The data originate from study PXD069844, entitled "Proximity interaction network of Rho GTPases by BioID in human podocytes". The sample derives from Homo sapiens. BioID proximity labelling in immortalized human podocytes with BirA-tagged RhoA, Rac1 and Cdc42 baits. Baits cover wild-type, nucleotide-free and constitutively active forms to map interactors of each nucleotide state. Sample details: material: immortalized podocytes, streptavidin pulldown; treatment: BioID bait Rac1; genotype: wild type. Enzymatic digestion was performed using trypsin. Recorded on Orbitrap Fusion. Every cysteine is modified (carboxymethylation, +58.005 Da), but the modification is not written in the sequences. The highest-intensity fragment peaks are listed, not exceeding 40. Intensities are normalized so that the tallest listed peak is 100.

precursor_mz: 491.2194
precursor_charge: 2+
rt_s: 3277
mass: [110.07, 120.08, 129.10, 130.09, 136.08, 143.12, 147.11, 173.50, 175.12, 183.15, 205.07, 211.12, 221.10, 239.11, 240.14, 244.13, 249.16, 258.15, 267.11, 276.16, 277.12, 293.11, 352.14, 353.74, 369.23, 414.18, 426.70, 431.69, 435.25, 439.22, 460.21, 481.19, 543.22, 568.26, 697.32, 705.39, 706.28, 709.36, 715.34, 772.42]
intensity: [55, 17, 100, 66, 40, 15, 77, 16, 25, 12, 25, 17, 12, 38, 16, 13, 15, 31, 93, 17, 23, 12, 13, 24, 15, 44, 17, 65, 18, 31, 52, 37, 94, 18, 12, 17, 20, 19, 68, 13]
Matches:
- (+27.99)-THFEYEK, favoured
- T(+27.99)HFEYEK, outside chance
Positional isomers that this scan does not fully resolve.
Protein's organism: Homo sapiens
Fragment ions (first sequence):
mz,ion
147.11,y1
276.16,y2
439.22,y3
568.26,y4
715.34,y5
426.70,y6²⁺
267.11,b2
414.18,b3
543.22,b4
706.28,b5
129.10,y1-H2O
130.09,y1-NH3
258.15,y2-H2O
697.32,y5-H2O
239.11,a2
277.12,FE internal
293.11,EY internal
110.07,immonium H
120.08,immonium F
136.08,immonium Y